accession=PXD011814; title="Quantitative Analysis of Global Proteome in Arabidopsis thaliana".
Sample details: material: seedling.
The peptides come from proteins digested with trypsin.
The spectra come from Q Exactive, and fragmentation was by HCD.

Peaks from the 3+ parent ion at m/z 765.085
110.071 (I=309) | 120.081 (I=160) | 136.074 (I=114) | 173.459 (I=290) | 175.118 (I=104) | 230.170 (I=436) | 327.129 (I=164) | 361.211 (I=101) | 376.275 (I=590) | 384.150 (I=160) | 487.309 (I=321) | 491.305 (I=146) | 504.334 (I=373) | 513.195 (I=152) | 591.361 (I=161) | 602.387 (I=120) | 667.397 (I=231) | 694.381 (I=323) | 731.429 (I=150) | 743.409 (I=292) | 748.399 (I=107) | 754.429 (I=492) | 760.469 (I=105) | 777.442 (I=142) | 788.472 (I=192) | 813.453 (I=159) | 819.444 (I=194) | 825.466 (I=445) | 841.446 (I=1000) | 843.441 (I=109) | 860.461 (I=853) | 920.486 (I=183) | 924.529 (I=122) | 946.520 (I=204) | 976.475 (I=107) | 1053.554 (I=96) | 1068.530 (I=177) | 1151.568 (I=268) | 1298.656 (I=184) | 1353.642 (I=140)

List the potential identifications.
* [TMT6plex]-GSLPFSQISNLTAQEDK[TMT6plex]	secure, 99%

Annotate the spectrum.
120.081 = immonium F | 230.170 = tag ion | 376.275 = y1 | 487.309 = b3 | 491.305 = y2 | 731.429 = b5 | 748.399 = y4 | 819.444 = y5 | 920.486 = y6 | 946.520 = b7

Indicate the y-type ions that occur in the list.
y1, y2, y4, y5 and y6.

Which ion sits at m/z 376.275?
m/z 376.275 is due to y1, that is, the last residue (K), charge 1+.

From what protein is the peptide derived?
Inositol-tetrakisphosphate 1-kinase 1 (ITPK1, Q9SBA5), residues 217 to 233.